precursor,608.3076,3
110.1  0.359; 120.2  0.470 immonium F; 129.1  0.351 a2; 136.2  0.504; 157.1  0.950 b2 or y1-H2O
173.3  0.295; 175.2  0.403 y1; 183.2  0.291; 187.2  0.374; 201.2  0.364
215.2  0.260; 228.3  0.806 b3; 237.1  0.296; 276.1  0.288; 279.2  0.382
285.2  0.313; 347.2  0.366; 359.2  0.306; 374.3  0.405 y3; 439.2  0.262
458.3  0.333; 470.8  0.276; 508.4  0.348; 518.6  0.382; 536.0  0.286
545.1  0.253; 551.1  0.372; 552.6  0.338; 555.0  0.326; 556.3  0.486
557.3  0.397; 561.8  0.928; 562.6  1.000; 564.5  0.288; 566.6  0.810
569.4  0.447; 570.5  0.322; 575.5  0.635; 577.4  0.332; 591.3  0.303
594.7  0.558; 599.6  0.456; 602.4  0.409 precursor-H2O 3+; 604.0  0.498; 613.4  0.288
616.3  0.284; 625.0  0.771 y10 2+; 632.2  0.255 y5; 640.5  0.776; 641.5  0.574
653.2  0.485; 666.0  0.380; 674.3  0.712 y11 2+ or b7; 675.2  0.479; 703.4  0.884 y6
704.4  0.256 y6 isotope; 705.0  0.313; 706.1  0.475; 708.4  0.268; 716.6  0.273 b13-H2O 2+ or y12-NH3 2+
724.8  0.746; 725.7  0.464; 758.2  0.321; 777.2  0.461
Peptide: VGAFTVVC[+57.0215]K[+43.0058]DAEEAKR
Match probability: 0.70
Precursor neutral mass: 1821.901 Da

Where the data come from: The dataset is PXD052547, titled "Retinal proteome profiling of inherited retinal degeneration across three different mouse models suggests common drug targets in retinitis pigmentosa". Sample species: Mus musculus. The protease used was trypsin. Which instrument and fragmentation? Orbitrap Fusion Lumos and HCD. Fragment masses are of low resolution, good to about 0.5 m/z.